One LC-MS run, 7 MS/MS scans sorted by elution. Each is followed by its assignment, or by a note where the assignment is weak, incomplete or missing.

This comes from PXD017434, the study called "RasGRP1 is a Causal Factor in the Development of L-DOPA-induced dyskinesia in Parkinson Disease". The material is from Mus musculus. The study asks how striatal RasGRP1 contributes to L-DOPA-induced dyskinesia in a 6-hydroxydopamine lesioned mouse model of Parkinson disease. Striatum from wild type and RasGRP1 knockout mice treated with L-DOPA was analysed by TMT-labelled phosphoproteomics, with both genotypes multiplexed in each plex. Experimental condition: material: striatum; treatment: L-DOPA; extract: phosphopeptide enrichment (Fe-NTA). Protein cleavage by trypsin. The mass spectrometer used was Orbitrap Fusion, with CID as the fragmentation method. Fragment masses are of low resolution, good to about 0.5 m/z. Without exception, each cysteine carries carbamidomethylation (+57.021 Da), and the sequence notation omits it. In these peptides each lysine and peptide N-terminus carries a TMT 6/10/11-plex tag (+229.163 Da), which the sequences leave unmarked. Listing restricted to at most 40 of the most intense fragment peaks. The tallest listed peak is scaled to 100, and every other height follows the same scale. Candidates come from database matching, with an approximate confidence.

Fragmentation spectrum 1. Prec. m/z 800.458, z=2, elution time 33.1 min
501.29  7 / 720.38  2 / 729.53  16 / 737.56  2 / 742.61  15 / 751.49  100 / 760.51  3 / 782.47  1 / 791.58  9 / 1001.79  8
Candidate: TTS[Phospho]PNKGK [0.50]; or T[Phospho]TSPNKGK [0.05]
The doubt is over which residue is modified.
Observed mass: 1598.901 Da
What each peak is (best match): 501.29 b3-H3PO4, 751.49 precursor-H3PO4 2+, 791.58 precursor-H2O 2+, 1001.79 y5

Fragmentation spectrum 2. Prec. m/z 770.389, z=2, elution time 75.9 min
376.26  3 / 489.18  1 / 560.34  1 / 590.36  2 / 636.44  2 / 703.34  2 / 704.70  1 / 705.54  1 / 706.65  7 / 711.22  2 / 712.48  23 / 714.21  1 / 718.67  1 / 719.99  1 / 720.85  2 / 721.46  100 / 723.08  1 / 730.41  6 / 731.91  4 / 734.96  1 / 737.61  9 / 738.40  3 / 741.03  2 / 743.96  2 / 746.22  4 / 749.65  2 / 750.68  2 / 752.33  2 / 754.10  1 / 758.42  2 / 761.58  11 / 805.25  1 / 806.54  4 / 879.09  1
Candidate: S[Phospho]YSSSETLK [0.50]; or SYSS[Phospho]SETLK [0.25]; or SYS[Phospho]SSETLK [0.15]
The doubt is over which residue is modified.
Observed mass: 1538.763 Da
What each peak is (best match): 376.26 y1, 636.44 b4-H3PO4, 721.46 precursor-H3PO4 2+, 761.58 precursor-H2O 2+, 806.54 y5

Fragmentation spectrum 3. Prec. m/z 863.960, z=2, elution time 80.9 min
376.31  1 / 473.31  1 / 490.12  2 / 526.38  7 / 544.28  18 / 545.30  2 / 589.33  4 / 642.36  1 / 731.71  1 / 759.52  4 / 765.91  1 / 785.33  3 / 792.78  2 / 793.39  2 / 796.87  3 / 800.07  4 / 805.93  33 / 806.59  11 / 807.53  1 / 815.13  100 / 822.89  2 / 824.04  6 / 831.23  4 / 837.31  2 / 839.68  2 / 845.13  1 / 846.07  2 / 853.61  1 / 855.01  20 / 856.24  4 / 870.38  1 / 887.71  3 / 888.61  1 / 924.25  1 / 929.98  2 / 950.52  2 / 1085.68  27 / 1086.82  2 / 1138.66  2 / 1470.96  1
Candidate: TGSS[Phospho]PTQGIVNK [0.80]; or TGS[Phospho]SPTQGIVNK [0.15]; or T[Phospho]GSSPTQGIVNK [0.05]
The doubt is over which residue is modified.
Protein match: C-Jun-amino-terminal kinase-interacting protein 3 (Mapk8ip3, Q9ESN9) | Observed mass: 1725.905 Da
What each peak is (best match): 376.31 y1, 490.12 y2, 544.28 b4-H3PO4, 545.30 b4-H3PO4 iso1, 589.33 y3, 759.52 y5, 815.13 precursor-H3PO4 2+, 855.01 precursor-H2O 2+, 870.38 b7-H3PO4, 887.71 y6, 888.61 y6 iso1, 1085.68 y8, 1086.82 y8 iso1

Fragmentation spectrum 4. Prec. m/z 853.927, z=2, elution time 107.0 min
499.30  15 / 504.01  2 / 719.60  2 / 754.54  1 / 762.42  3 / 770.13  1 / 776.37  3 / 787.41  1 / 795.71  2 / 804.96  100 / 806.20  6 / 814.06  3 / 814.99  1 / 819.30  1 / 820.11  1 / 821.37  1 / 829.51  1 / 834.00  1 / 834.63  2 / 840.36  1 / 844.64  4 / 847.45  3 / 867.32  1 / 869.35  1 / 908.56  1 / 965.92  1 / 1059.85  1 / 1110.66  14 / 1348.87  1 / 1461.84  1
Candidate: EFGGVGAPPS[Phospho]PGVAR [0.90]
Molecular formula: C70[13C]4H117N19[15N]O24P | Calculated mass: 1705.8392 Da | Protein match: Synaptojanin-1 (Synj1, Q8CHC4) | Observed mass: 1705.839 Da | Order taken from the database: E1-G6, P8-S10, P11-R15
What each peak is: 499.30 y5, 762.42 y8-H3PO4, 776.37 b6, 804.96 precursor-H3PO4 2+, 847.45 b7, 1110.66 b10-H3PO4

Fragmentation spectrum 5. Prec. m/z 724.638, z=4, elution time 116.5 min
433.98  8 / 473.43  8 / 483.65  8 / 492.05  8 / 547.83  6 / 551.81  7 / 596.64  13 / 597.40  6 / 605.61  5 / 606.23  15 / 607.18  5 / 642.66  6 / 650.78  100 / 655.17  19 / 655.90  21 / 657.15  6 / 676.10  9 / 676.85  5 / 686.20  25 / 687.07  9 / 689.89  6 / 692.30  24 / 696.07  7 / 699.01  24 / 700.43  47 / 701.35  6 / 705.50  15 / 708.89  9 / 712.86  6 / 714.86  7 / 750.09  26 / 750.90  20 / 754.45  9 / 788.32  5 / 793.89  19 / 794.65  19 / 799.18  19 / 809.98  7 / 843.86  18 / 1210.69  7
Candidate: VADGQIS[Phospho]TEVSEAPVASDKPK [0.75]; or VADGQIST[Phospho]EVSEAPVASDKPK [0.15]
The doubt is over which residue is modified.
Observed mass: 2894.523 Da
What each peak is (best match): 473.43 y2, 650.78 y8 2+, 655.17 b10 2+, 686.20 y9 2+, 689.89 b11-H2O 2+, 699.01 b11 2+, 750.09 b13-H3PO4 2+, 754.45 b12-H2O 2+, 793.89 y11 2+, 799.18 b13 2+, 843.86 y12 2+, 1210.69 b9

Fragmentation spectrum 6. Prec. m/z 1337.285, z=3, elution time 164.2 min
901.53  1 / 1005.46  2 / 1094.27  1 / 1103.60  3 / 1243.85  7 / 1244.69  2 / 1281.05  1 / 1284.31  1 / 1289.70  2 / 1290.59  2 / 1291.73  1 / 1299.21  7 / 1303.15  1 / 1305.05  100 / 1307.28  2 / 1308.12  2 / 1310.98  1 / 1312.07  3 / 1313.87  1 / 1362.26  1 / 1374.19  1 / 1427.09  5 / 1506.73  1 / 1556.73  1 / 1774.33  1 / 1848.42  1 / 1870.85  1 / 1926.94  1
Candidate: AELEEMEEVHPSDEEEEET[Phospho]KAESFYQK [0.25]; or AELEEMEEVHPS[Phospho]DEEEEETKAESFYQK [0.25]; or AELEEMEEVHPSDEEEEETKAES[Phospho]FYQK [0.05]
The doubt is over which residue is modified.
Observed mass: 4008.833 Da
What each peak is (best match): 1243.85 y17-H3PO4 2+, 1305.05 precursor-H3PO4 3+, 1312.07 y18-H3PO4 2+

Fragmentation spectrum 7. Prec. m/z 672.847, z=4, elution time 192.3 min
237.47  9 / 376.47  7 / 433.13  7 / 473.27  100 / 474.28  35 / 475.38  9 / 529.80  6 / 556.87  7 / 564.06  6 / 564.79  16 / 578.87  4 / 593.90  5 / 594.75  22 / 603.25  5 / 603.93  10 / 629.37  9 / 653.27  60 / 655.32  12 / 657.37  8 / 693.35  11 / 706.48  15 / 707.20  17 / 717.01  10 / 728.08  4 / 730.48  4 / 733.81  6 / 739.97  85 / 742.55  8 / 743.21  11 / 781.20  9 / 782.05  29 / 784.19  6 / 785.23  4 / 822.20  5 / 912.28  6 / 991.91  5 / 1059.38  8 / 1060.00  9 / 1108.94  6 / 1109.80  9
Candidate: GFSFVAS[Phospho]SLVQEPSQQDVPK [0.35]; or GFSFVASS[Phospho]LVQEPSQQDVPK [0.30]; or GFS[Phospho]FVASSLVQEPSQQDVPK [0.25]
The doubt is over which residue is modified.
Observed mass: 2687.359 Da
What each peak is (best match): 237.47 y2 2+, 376.47 y1, 473.27 y2, 474.28 y2 iso1, 564.79 y8 2+, 603.93 b10-H3PO4 2+, 653.27 b10 2+, 693.35 y10 2+, 717.01 b11 2+, 742.55 y11 2+, 781.20 b13-H3PO4 2+ or b12 2+, 1060.00 b18-H3PO4 2+